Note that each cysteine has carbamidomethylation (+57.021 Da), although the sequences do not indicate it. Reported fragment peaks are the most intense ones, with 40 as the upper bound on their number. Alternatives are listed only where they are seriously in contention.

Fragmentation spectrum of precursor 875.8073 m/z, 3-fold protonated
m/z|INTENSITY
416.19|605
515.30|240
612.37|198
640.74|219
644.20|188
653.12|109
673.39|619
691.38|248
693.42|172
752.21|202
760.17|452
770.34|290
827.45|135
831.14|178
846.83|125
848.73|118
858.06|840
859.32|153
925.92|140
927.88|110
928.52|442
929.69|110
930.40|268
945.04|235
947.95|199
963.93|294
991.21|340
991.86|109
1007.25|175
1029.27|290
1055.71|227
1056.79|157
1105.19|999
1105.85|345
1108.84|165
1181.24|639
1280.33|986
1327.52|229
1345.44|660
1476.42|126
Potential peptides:
* AVAEAAVSAGLQLVPVSFSAIEVPDGK | high
Formula: C118H193N29O38
Intensity explained: 46%
Source protein: Probable 4-hydroxy-tetrahydrodipicolinate reductase 1, chloroplastic (DAPB1, Q67W29)
Protein positions: 83-109
Order taken from the database: A1-V7, L11-V14, P15-I21, P24-K27
Peak assignments: y4 = 416.19, y5 = 515.30, b7 = 612.37, b14++ = 640.74, y6 = 644.20, y13++ = 673.39, b9-H2O = 752.21, b9 = 770.34, b10 = 827.45, b18-H2O++ = 846.83, b20-H2O++ = 925.92, y18++ = 928.52, y19++ = 963.93, b21++ = 991.21, b23++ = 1105.19, y13 = 1345.44

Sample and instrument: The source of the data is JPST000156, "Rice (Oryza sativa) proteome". Source organism: Oryza sativa. Sample details: material: undifferentiated cultured cells; extract: tryptic digest; fraction: IEF fraction 1. Proteins were subjected to digestion with trypsin. Instrument of acquisition: LTQ Orbitrap. Fragment tolerance: 0.5 m/z.